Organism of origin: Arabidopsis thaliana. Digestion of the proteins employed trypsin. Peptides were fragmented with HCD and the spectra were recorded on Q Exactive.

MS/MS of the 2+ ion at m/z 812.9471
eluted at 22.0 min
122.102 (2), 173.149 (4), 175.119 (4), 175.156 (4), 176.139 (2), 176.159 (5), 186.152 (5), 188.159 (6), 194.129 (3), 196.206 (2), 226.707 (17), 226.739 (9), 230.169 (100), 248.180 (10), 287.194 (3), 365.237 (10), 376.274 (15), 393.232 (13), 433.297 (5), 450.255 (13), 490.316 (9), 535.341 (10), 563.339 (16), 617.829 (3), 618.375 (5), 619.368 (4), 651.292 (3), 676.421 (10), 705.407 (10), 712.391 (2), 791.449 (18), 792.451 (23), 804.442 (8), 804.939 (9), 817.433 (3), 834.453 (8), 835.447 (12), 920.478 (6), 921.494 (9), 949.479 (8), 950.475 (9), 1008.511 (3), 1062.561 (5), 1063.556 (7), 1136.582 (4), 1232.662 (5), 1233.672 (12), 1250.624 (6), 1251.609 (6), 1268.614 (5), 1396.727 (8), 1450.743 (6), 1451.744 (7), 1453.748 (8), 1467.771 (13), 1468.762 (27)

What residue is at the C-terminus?
It is lysine (K).

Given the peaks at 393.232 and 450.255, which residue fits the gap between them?
The distance between the peaks is 57.023, which fits the residue mass of glycine (G), 57.021.

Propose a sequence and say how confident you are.
(tmt)-YGLLDESQNK(tmt)
Est. probability: 99%

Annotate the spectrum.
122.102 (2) ?, 173.149 (4) ?, 175.119 (4) ?, 175.156 (4) ?, 176.139 (2) ?, 176.159 (5) ?, 186.152 (5) ?, 188.159 (6) ?, 194.129 (3) ?, 196.206 (2) ?, 226.707 (17) ?, 226.739 (9) ?, 230.169 (100) tag ion, 248.180 (10) ?, 287.194 (3) ?, 365.237 (10) a1, 376.274 (15) y1, 393.232 (13) b1, 433.297 (5) ?, 450.255 (13) b2, 490.316 (9) y2, 535.341 (10) a3, 563.339 (16) b3, 617.829 (3) ?, 618.375 (5) y3, 619.368 (4) ?, 651.292 (3) ?, 676.421 (10) b4, 705.407 (10) y4, 712.391 (2) ?, 791.449 (18) b5, 792.451 (23) ?, 804.442 (8) p-NH3^2+, 804.939 (9) p-NH3^2+ M+1, 817.433 (3) y5-NH3, 834.453 (8) y5, 835.447 (12) ?, 920.478 (6) b6, 921.494 (9) ?, 949.479 (8) y6, 950.475 (9) y6 M+1, 1008.511 (3) ?, 1062.561 (5) y7, 1063.556 (7) ?, 1136.582 (4) ?, 1232.662 (5) y9, 1233.672 (12) ?, 1250.624 (6) ?, 1251.609 (6) ?, 1268.614 (5) ?, 1396.727 (8) ?, 1450.743 (6) ?, 1451.744 (7) ?, 1453.748 (8) ?, 1467.771 (13) ?, 1468.762 (27) ?

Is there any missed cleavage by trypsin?
Missed sites: 0.

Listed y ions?
y1, y2, y3, y4, y5, y6, y7 and y9.

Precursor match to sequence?
The m/z should be 812.9510 in theory, so the error is -4.8 ppm.

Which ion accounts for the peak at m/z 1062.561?
For m/z 1062.561, the assignment is y7: the last 7 residues (LDESQNK), charge 1+.